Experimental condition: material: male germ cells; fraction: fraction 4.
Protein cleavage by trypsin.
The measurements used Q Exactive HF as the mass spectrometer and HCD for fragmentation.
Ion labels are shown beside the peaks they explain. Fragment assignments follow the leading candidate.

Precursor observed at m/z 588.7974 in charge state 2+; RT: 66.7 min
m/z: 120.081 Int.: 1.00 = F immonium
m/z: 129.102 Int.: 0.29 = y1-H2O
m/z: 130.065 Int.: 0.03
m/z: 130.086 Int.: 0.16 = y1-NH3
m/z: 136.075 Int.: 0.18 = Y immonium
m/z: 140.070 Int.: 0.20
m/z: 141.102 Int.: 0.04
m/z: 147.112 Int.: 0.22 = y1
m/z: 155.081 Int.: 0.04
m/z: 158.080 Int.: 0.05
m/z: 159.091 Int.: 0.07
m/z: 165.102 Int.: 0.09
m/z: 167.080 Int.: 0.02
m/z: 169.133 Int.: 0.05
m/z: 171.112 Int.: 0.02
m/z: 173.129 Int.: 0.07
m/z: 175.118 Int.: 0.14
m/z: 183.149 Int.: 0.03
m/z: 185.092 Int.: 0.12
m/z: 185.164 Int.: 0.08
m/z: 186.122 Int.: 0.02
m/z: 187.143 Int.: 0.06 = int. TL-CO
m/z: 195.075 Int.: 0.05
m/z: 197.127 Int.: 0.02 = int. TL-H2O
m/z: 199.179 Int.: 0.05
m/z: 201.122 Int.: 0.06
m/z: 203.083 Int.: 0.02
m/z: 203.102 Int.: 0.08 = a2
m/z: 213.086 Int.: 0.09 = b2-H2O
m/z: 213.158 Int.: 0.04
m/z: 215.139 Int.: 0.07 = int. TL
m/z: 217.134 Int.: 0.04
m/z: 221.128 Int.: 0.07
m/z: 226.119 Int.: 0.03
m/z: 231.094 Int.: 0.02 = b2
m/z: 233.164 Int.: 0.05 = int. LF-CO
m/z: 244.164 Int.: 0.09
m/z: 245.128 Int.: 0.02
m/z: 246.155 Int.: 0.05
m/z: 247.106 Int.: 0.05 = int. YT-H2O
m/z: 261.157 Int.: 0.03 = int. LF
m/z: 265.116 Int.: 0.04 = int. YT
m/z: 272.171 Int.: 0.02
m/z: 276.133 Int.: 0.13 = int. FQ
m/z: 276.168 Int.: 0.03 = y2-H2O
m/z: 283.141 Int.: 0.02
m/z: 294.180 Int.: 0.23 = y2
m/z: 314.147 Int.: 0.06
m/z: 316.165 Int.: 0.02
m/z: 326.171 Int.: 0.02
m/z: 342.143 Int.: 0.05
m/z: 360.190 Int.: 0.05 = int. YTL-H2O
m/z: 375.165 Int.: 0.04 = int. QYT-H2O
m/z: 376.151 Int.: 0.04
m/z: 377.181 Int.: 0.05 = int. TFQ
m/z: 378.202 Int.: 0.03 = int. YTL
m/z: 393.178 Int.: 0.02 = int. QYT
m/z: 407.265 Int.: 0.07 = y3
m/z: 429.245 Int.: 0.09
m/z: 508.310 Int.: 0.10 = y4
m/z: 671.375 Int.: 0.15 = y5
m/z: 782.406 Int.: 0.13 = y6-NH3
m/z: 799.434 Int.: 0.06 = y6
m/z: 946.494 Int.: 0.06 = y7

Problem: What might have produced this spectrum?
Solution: ETFQYTLFK
Confidence: 99%